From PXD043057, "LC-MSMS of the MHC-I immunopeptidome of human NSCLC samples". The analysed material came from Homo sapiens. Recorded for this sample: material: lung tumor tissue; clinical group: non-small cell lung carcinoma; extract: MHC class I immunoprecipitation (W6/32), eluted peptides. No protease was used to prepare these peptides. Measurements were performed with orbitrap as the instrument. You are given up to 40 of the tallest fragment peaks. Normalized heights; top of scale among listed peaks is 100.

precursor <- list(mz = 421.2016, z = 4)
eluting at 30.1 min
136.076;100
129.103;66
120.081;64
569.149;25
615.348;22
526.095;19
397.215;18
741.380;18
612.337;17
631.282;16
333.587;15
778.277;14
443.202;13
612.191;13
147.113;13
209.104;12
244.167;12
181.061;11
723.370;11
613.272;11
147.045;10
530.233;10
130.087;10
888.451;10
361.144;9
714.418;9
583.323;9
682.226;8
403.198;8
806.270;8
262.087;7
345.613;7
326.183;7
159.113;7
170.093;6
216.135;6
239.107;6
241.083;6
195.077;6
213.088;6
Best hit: YNRGDSTFESKSYK
Estimated probability: 0.90
Other possibilities: nothing close
Molecular formula: C73H108N20O26
Calculated monoisotopic mass: 1680.7744 Da
Share of listed intensity explained: 51%
Species: Homo sapiens
Assignments: 120.081 = imm(F), 129.103 = y1-H2O+, 130.087 = y1-NH3+, 136.076 = imm(Y), 147.113 = y1+, 216.135 = internal SK, 443.202 = internal NRGD, 612.337 = y5+, 723.370 = y6-H2O+, 741.380 = y6+, 888.451 = y7+